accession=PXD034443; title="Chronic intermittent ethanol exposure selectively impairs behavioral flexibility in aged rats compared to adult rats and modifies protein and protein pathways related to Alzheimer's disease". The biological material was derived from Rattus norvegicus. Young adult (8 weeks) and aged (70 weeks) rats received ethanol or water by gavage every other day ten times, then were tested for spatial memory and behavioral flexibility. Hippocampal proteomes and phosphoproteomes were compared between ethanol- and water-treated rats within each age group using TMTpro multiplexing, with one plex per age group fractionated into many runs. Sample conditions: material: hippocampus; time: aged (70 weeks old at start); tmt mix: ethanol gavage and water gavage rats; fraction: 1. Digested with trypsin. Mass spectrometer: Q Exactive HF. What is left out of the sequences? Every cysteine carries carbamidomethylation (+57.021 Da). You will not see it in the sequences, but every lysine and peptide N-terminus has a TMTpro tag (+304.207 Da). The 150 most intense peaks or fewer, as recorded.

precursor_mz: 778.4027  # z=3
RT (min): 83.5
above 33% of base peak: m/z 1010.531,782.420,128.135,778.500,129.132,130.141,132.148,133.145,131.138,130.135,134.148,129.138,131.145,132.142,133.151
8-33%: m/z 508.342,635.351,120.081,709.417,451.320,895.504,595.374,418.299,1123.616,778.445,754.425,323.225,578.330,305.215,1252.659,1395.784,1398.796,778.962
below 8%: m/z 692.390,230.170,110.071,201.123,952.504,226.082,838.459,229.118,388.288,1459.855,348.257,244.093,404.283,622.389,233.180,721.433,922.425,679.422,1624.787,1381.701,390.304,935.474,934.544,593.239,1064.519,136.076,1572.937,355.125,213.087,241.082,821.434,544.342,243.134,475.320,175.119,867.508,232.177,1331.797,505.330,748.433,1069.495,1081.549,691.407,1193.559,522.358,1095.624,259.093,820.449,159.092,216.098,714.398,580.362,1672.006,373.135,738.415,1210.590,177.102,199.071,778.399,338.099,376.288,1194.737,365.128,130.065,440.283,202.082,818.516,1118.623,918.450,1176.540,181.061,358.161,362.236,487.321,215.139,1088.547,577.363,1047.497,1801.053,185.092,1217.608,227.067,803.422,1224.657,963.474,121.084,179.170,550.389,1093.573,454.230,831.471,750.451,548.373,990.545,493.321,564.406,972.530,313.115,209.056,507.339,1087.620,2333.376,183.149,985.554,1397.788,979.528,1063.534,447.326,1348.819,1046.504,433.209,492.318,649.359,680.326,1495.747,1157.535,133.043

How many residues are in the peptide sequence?
Peptide length = 15 residues.

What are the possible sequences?
1. ICGFLDIEENENSGK (prob. 0.99)

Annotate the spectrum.
120.081 -> imm. F | 121.084 -> imm. F M+1 | 128.135 -> reporter ion | 129.132 -> reporter ion | 129.138 -> reporter ion | 130.135 -> reporter ion | 130.141 -> reporter ion | 131.138 -> reporter ion | 131.145 -> reporter ion | 132.142 -> reporter ion | 132.148 -> reporter ion | 133.043 -> imm. C(cam) | 133.145 -> reporter ion | 133.151 -> reporter ion | 134.148 -> reporter ion | 201.123 -> int LD-CO | 202.082 -> int NS | 215.139 -> int IE-CO | 216.098 -> int EN-CO | 226.082 -> int EN-H2O | 229.118 -> int LD | 241.082 -> int EE-H2O | 243.134 -> int IE | 244.093 -> int EN | 259.093 -> int EE | 305.215 -> intact tag | 355.125 -> int EEN-H2O | 358.161 -> int DIE | 365.128 -> int CGF | 373.135 -> int EEN | 390.304 -> a1 | 418.299 -> b1 | 433.209 -> int GFLD | 451.320 -> y1 | 508.342 -> y2 | 577.363 -> y3-H2O | 578.330 -> b2 | 595.374 -> y3 | 635.351 -> b3 | 691.407 -> y4-H2O | 692.390 -> y4-NH3 | 709.417 -> y4 | 754.425 -> a4 | 778.399 -> p+++ | 782.420 -> b4 | 820.449 -> y5-H2O | 821.434 -> y5-NH3 | 838.459 -> y5 | 867.508 -> a5 | 895.504 -> b5 | 935.474 -> y6-NH3 | 952.504 -> y6 | 1010.531 -> b6 | 1063.534 -> y7-H2O | 1064.519 -> y7-NH3 | 1081.549 -> y7 | 1095.624 -> a7 | 1123.616 -> b7 | 1193.559 -> y8-NH3 | 1210.590 -> y8 | 1224.657 -> a8 | 1252.659 -> b8 | 1381.701 -> b9 | 1495.747 -> b10 | 1624.787 -> b11